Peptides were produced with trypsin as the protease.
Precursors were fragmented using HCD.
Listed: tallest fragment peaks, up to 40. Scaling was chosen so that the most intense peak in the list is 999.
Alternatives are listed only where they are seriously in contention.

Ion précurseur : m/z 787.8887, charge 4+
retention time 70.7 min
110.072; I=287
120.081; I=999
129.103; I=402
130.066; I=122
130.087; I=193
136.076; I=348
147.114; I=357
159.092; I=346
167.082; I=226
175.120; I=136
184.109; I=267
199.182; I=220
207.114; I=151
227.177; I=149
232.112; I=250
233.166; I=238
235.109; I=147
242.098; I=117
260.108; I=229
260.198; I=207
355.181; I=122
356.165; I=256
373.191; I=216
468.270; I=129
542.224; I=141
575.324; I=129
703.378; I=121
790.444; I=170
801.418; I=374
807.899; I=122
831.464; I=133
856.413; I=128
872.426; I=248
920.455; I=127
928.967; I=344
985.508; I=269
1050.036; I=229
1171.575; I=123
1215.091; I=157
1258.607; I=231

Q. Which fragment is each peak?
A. 147.114: y1 +K, 260.198: y2 +I, 575.324: y4 +WE, 801.418: y6 +PE, 807.899: y12 2+, 872.426: y13 2+ +E, 928.967: y14 2+ +L, 985.508: y15 2+ +L, 1050.036: y16 2+ +E, 1171.575: y18 2+ +DQ, 1215.091: y19 2+ +S, 1258.607: y20 2+ +S, 260.108: b2 +QM, 373.191: b3 +L, 129.103: y1-H2O, 130.087: y1-NH3, 242.098: b2-H2O, 355.181: b3-H2O, 356.165: b3-NH3, 468.270: b4-H2O, 232.112: a2, 199.182: int(LL-CO), 207.114: int(FS-CO), 227.177: int(LL), 235.109: int(FS), 542.224: int(PEWE), 110.072: immonium H, 120.081: immonium F, 136.076: immonium Y, 159.092: immonium W

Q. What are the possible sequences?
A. QMLLFSSDQELLEYVREEHPEWEIK [firm]

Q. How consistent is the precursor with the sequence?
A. The error is +1.1 ppm, given a calculated m/z of 787.8879.